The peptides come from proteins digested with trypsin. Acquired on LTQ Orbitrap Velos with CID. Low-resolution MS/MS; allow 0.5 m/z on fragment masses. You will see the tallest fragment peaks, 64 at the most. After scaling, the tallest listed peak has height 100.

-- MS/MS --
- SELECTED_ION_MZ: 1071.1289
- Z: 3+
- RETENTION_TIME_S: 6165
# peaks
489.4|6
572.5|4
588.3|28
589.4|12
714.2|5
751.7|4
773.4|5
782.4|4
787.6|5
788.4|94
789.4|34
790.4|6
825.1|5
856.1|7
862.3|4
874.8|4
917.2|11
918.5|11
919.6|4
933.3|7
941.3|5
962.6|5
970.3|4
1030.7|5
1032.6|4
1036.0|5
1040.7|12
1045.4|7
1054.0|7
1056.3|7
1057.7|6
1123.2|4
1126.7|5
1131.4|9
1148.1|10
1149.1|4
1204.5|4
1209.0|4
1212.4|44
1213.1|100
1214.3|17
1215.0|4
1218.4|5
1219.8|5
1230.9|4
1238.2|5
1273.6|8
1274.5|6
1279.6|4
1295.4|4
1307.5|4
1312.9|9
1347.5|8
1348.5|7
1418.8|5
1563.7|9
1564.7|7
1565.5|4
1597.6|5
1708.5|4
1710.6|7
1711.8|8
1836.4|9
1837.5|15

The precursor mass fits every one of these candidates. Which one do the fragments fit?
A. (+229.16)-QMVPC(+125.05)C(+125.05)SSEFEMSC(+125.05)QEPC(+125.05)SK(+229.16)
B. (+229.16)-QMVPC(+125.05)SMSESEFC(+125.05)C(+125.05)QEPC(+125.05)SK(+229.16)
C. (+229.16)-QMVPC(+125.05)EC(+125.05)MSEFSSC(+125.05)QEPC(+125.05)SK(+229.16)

B, which is (+229.16)-QMVPC(+125.05)SMSESEFC(+125.05)C(+125.05)QEPC(+125.05)SK(+229.16).

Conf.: very strong, 99%
Labelled peaks: 588.3 (b3), 589.4 (b3 iso1), 773.4 (b11-18^2+), 782.4 (b11^2+), 788.4 (y4), 789.4 (y4 iso1), 933.3 (y11^2+), 1040.7 (y13^2+), 1045.4 (y6), 1131.4 (b7), 1148.1 (b15^2+), 1212.4 (b16^2+), 1218.4 (b8), 1273.6 (y7), 1274.5 (y7 iso1), 1312.9 (y17^2+), 1347.5 (b9), 1348.5 (b9 iso1), 1563.7 (b11), 1564.7 (b11 iso1), 1710.6 (b12), 1711.8 (b12 iso1)